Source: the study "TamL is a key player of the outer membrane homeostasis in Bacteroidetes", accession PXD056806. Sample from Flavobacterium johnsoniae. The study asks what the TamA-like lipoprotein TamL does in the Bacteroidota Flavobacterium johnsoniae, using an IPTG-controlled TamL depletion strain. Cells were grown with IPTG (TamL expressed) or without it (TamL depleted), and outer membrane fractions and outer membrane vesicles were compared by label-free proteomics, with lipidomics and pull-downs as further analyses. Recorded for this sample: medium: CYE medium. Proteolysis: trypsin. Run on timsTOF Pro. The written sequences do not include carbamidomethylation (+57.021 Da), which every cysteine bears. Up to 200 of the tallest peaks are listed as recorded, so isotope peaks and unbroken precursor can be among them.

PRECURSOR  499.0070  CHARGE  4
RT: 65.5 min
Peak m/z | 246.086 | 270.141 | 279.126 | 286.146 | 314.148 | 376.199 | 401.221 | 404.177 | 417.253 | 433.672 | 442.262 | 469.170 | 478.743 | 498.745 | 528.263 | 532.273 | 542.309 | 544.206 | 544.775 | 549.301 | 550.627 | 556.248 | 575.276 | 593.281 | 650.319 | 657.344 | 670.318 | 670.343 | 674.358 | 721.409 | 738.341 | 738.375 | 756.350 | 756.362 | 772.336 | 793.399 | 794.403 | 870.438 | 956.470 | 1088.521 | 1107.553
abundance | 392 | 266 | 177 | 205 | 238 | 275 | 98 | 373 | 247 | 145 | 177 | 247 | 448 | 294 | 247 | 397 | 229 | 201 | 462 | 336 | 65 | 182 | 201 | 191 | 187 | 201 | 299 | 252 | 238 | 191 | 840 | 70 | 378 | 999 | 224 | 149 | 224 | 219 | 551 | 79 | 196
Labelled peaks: 417.253: y3, 469.170: int SHDE, 478.743: y8 2+, 532.273: y4, 738.341: y6-H2O, 756.362: y6, 793.399: b7, 956.470: y8, 1107.553: b10-NH3
Peptide candidates:
1) IKTFESSLMSLSHDELR (90%)
PTMs: none
Molecular formula: C86H141N23O29S
Mass error: +0.1 ppm
Explained intensity: 36%
Bond coverage: 5 of 16
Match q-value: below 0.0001
Source protein: Protein translocase subunit SecA (secA, A0A1M5JL05)
Observed mass: 1991.999 Da
Residues the ladder does not order: I1-S7, L8-M9, S10-L11, S12-H13, E15-R17